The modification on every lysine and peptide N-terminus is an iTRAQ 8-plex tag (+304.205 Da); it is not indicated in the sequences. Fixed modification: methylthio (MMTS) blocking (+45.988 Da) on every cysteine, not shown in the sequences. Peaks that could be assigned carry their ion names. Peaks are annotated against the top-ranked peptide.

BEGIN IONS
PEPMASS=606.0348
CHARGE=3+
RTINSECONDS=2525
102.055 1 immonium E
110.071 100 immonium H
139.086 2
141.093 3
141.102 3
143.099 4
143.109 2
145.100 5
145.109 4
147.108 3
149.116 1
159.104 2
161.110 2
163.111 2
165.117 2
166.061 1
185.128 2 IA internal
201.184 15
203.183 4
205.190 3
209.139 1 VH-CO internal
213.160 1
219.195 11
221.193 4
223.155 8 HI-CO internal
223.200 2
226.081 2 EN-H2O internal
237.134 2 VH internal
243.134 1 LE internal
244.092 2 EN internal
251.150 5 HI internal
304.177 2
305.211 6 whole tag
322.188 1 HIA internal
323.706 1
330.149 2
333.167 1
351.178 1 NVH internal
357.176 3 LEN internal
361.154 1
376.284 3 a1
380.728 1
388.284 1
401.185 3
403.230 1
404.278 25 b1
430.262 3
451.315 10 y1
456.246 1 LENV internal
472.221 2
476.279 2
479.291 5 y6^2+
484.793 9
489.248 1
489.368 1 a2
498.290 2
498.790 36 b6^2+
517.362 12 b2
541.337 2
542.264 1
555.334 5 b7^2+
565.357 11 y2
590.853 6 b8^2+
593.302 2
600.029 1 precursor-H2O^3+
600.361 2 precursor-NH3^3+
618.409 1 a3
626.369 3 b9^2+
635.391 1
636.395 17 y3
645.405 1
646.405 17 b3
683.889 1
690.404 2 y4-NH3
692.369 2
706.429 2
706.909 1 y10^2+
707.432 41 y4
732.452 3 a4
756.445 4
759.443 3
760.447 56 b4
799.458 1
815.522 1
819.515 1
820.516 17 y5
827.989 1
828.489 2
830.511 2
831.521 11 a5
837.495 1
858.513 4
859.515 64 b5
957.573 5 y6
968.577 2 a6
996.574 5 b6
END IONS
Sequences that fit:
1. VLENVHIAANK (prob. 99%)
Calculated mass: 1815.0828 Da | Bonds covered: 10 of 10 | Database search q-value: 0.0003 | Measured neutral mass: 1815.083 Da | Order taken from the database: none

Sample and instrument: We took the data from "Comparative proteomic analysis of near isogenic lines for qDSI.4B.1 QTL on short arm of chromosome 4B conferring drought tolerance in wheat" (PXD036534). The sample comes from Triticum aestivum. Recorded for this sample: strain: near-isogenic line pair qDSI.4B.1-8; material: flag leaf; time: 7 days after anthesis; fraction: 8. The digest was prepared with trypsin. Mass spectrometer used: Q Exactive HF.